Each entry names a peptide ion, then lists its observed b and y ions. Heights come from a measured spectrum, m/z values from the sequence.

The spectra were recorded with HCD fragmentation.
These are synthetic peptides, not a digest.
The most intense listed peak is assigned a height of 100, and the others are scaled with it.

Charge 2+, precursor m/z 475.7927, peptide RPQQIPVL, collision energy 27
132.1019	19 (y1)
231.1703	2 (y2)
254.1611	3 (b2)
255.6428	7 (b4++)
312.1848	28 (b5++)
328.2231	34 (y3)
360.7112	47 (b6++)
382.2197	1 (b3)
410.2454	3 (b7++)
441.3072	2 (y4)
510.2783	18 (b4)
623.3624	100 (b5)
819.4835	42 (b7)

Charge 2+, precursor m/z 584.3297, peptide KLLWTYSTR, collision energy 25
175.1190	4 (y1)
242.1863	22 (b2)
276.1666	3 (y2)
355.2704	24 (b3)
363.1987	3 (y3)
407.1981	1 (y6++)
463.7402	1 (y7++)
526.2620	16 (y4)
541.3497	12 (b4)
627.3097	41 (y5)
642.3973	4 (b5)
805.4607	1 (b6)
813.3890	72 (y6)
892.4927	1 (b7)
926.4730	100 (y7)
1039.5571	51 (y8)

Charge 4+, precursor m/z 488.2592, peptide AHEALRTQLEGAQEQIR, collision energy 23
175.1190	18 (y1)
209.1033	9 (b2)
288.2030	18 (y2)
337.1850	7 (y5++)
338.1459	3 (b3)
372.7036	2 (y6++)
383.8719	5 (b10+++)
402.8790	6 (b11+++)
416.2616	31 (y3)
426.5581	4 (b12+++)
454.2408	21 (b8++)
510.7829	30 (b9++)
545.3042	60 (y4)
575.3042	32 (b10++)
603.8149	100 (b11++)
639.3335	65 (b12++)
673.3628	17 (y5)
703.3628	19 (b13++)
801.4213	2 (y7)

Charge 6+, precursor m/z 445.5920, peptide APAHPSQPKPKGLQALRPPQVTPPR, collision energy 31
169.0972	12 (b2)
175.1190	27 (y1)
185.1159	9 (y3++)
189.1002	2 (b4++)
235.6397	4 (y4++)
240.1343	3 (b3)
272.1717	23 (y2)
345.1719	2 (b7++)
349.2032	6 (y6++)
369.2245	100 (y3)
377.1932	8 (b4)
397.7296	1 (y7++)
437.2507	2 (b13+++)
470.2722	40 (y4)
479.9369	3 (b14+++)
524.3065	8 (y9++)
553.3336	3 (y15+++)
569.3406	20 (y5)
580.8486	11 (y10++)
585.6844	13 (y16+++)
593.3443	5 (b17+++)
616.3671	27 (y11++)
660.7337	10 (y18+++)
680.3964	11 (y12++)
689.3365	3 (b7)
700.7324	18 (b20+++)
719.4017	2 (b14++)
732.4305	5 (y20+++)
764.7815	9 (y21+++)
765.4492	16 (y14++)
878.0230	6 (y16++)
891.5047	3 (y8)

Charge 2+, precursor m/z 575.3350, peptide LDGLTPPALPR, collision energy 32
175.1190	1 (y1)
229.1183	11 (b2)
277.1765	4 (y5++)
286.1397	31 (b3)
325.7029	28 (y6++)
376.2267	2 (y7++)
385.2558	2 (y3)
399.2238	3 (b4)
456.2929	2 (y4)
500.2715	4 (b5)
553.3456	15 (y5)
597.3243	1 (b6)
650.3984	100 (y6)
751.4461	36 (y7)
765.4141	1 (b8)
864.5302	2 (y8)
921.5516	9 (y9)
1036.5786	4 (y10)

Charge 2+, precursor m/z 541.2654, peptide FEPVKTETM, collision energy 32
150.0583	53 (y1)
251.1060	12 (y2)
277.1183	51 (b2)
403.2098	100 (y7++)
481.1963	5 (y4)
609.2913	42 (y5)
708.3597	19 (y6)
805.4124	89 (y7)

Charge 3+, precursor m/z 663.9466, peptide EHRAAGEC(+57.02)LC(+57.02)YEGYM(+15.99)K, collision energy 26
147.1128	9 (y1)
294.1482	11 (y2)
376.1777	9 (b7++)
403.6731	9 (y6++)
456.1931	68 (b8++)
457.2115	11 (y3)
483.6884	31 (y7++)
512.7351	47 (b9++)
514.2330	33 (y4)
540.2305	9 (y8++)
592.7504	51 (b10++)
620.2458	12 (y9++)
643.2756	41 (y5)
674.2820	10 (b11++)
738.8033	18 (b12++)
751.3482	21 (b7)
767.3141	9 (b13++)
806.3389	73 (y6)
848.8458	9 (b14++)
862.3655	14 (y14++)
911.3788	21 (b8)
922.3635	4 (b15++)
966.3696	100 (y7)
1024.4629	18 (b9)
1079.4536	21 (y8)
1239.4843	4 (y9)

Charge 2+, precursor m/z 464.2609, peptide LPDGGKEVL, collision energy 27
132.1019	3 (y1)
211.1441	5 (b2)
231.1703	1 (y2)
326.1711	3 (b3)
349.1794	1 (b7++)
359.1925	1 (y7++)
360.2129	1 (y3)
398.7136	6 (b8++)
407.7189	100 (y8++)
488.3079	1 (y4)
545.3293	1 (y5)
602.3508	4 (y6)
697.3515	1 (b7)
717.3777	17 (y7)
796.4199	2 (b8)
814.4305	10 (y8)